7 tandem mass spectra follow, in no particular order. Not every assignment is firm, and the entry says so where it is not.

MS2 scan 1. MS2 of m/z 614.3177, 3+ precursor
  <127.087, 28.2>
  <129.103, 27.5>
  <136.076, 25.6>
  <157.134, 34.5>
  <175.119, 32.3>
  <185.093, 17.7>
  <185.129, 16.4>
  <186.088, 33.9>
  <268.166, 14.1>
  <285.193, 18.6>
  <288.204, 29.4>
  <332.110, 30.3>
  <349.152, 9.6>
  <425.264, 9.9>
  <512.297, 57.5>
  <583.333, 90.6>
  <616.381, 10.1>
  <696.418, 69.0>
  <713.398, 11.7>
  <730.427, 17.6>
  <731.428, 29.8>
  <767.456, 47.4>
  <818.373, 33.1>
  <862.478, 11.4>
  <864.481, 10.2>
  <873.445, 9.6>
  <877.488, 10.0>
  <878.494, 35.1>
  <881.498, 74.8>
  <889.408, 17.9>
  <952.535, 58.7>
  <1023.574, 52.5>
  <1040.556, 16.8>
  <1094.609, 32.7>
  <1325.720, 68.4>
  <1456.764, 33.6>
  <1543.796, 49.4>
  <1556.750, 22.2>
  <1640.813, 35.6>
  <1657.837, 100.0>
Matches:
1. LK(carb)SEDMAAANALASHLR, probability 70%
2. (carb)-LKSEDMAAANALASHLR, probability 15%
Localization is not certain.
Labelled peaks (best match): 175.119 is y1, 288.204 is y2, 425.264 is y3, 512.297 is y4, 583.333 is y5, 696.418 is y6, 767.456 is y7, 881.498 is y8, 952.535 is y9, 1023.574 is y10, 1094.609 is y11, 1556.750 is y15, 285.193 is b2, 818.373 is b7, 889.408 is b8, 268.166 is b2-NH3, 157.134 is int AL-CO, 185.129 is int AL, 186.088 is int AN, 332.110 is int SED

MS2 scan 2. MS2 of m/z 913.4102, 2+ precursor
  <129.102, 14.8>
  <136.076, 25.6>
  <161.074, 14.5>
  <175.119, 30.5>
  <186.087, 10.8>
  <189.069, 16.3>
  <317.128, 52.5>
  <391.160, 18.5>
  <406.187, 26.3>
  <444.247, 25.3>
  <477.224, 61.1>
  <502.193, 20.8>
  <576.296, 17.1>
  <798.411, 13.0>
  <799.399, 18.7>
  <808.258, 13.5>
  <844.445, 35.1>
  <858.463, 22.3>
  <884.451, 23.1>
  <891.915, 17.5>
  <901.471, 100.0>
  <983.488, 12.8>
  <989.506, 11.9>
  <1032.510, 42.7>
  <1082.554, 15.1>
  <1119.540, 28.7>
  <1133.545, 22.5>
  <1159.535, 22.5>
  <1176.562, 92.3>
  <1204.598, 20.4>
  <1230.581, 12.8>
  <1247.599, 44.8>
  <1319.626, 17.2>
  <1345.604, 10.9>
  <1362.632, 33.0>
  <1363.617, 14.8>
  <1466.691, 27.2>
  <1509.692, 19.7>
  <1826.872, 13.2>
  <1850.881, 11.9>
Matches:
1. GMQFDAGSMGPK(carb)VAAC(cam)R, probability 90%
Backbone bonds with an ion: 13 of 16
Labelled peaks: 175.119 is y1, 406.187 is y3, 477.224 is y4, 576.296 is y5, 844.445 is y7, 901.471 is y8, 1032.510 is y9, 1119.540 is y10, 1176.562 is y11, 1247.599 is y12, 1362.632 is y13, 1509.692 is y14, 189.069 is b2, 317.128 is b3, 1159.535 is y11-NH3, 1230.581 is y12-NH3, 1345.604 is y13-NH3, 161.074 is a2, 391.160 is int QFD, 1363.617 is y13 iso1

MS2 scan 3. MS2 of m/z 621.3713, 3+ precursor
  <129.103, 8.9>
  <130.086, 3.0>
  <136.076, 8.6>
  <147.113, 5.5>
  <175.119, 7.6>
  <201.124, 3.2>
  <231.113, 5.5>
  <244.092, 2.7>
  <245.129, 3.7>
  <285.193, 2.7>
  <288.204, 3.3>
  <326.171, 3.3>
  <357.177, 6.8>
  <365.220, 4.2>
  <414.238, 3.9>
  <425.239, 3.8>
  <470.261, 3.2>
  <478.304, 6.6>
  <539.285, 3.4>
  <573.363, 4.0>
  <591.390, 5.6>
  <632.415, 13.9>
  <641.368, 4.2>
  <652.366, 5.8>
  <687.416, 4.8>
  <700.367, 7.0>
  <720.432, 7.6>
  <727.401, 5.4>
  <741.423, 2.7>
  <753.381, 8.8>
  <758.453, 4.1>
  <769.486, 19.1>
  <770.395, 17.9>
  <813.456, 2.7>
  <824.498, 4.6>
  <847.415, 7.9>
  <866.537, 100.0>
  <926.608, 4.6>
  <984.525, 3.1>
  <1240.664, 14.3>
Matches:
1. (carb)-IKEINELLPPVALLEK, probability 65%
2. IK(carb)EINELLPPVALLEK, probability 25%
Localization is not certain.
Labelled peaks (best match): 147.113 is y1, 573.363 is y5, 769.486 is y7, 866.537 is y8, 285.193 is b2, 414.238 is b3, 641.368 is b5, 130.086 is y1-NH3, 753.381 is b6-NH3, 129.103 is a1, 244.092 is int NE, 357.177 is int EIN, 365.220 is int PPVA, 470.261 is int INEL, 478.304 is int PPVAL, 591.390 is int PPVALL

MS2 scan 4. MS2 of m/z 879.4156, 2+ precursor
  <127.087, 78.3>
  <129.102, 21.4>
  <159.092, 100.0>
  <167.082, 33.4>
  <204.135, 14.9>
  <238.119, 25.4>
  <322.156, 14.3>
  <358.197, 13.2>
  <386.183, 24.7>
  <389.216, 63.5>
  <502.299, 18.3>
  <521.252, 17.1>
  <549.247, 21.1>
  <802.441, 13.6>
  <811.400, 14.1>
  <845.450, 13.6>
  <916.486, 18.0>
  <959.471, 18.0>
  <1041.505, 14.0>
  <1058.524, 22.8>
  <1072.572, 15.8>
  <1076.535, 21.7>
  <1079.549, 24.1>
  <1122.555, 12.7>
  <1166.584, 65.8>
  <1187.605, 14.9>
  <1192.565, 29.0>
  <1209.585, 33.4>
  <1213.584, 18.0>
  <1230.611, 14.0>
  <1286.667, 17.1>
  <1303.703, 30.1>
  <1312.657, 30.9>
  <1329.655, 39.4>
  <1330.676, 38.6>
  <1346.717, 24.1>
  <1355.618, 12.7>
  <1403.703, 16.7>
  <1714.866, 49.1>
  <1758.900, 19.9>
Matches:
1. AGAWYSYNGDK(carb)IGQGK, probability 80%
Labelled peaks: 204.135 is y2, 389.216 is y4, 502.299 is y5, 845.450 is y8, 1122.555 is y10, 1209.585 is y11, 386.183 is b4, 549.247 is b5, 129.102 is y1-H2O, 1192.565 is y11-NH3, 1355.618 is y12-NH3, 521.252 is a5, 159.092 is immonium W

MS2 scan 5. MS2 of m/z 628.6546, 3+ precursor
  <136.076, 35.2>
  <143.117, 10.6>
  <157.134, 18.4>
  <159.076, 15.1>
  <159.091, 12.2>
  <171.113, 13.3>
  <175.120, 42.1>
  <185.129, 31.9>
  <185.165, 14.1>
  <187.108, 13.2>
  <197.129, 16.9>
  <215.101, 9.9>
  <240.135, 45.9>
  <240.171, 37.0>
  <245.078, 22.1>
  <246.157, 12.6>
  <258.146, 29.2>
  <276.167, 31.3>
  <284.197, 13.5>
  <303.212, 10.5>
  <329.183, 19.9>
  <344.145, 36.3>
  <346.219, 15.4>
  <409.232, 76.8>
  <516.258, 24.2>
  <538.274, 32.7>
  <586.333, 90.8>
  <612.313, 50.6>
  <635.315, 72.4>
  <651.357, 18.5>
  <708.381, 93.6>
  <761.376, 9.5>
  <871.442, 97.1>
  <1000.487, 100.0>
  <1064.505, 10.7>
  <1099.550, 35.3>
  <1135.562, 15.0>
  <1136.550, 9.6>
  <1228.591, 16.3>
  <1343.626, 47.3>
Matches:
1. DSGIAHPVMVGAIPFDTR isolated at M+1, probability 90%
Backbone bonds with an ion: 5 of 17
Labelled peaks: 175.120 is y1, 276.167 is y2, 635.315 is y5, 1064.505 is b11, 1135.562 is b12, 1136.550 is b12 iso1

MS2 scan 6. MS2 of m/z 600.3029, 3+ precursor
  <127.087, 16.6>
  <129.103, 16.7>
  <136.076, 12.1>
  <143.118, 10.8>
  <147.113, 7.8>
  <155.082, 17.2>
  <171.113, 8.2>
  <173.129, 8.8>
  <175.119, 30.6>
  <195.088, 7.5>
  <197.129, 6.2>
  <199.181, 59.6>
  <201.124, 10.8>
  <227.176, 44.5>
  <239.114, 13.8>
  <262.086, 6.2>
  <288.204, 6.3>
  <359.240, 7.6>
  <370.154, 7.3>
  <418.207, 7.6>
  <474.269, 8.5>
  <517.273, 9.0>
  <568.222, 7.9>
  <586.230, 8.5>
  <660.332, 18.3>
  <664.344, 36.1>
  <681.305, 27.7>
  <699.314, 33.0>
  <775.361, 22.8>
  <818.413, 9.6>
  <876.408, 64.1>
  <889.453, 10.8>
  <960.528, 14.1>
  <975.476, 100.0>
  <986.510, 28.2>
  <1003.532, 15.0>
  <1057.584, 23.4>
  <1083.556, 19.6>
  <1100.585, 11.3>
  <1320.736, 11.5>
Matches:
1. THMESLPPAK(carb)FVQDR, probability 90%
Backbone bonds with an ion: 9 of 14
Labelled peaks: 175.119 is y1, 418.207 is y3, 517.273 is y4, 664.344 is y5, 1003.532 is y8, 1100.585 is y9, 239.114 is b2, 370.154 is b3, 586.230 is b5, 699.314 is b6, 818.413 is y6-NH3, 889.453 is y7-NH3, 986.510 is y8-NH3, 1083.556 is y9-NH3, 568.222 is b5-H2O, 681.305 is b6-H2O

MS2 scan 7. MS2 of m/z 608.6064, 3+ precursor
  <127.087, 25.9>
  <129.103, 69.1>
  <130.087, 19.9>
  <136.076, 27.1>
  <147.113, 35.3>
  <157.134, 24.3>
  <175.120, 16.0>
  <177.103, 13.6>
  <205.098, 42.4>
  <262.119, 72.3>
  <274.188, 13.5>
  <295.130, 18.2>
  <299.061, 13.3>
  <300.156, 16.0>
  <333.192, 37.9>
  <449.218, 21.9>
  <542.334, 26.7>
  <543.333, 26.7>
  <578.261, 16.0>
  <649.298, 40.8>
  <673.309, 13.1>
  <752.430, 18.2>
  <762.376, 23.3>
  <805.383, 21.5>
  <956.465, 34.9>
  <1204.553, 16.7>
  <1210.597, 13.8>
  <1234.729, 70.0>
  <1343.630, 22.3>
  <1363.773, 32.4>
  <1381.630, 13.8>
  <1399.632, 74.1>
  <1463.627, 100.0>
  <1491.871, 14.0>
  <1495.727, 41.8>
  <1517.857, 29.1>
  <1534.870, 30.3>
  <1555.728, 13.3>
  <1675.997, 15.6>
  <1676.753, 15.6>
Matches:
1. RTDK(carb)EGVFHTEWM(ox)E, probability 15%
2. LAMTKTNDDFFDM(ox)MK, probability 10%
3. (carb)-RTDKEGVFHTEWM(ox)E, probability 10%
Labelled peaks (best match): 673.309 is b5, 1343.630 is b11, 1676.753 is b13

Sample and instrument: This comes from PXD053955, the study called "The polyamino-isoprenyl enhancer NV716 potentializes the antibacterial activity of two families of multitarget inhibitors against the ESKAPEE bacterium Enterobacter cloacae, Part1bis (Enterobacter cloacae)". Biological source: Enterobacter cloacae. The protease here was trypsin. Acquired on Q Exactive Plus. The peak lists were processed by MaxQuant, which moves fragments of known charge to their 1+ m/z.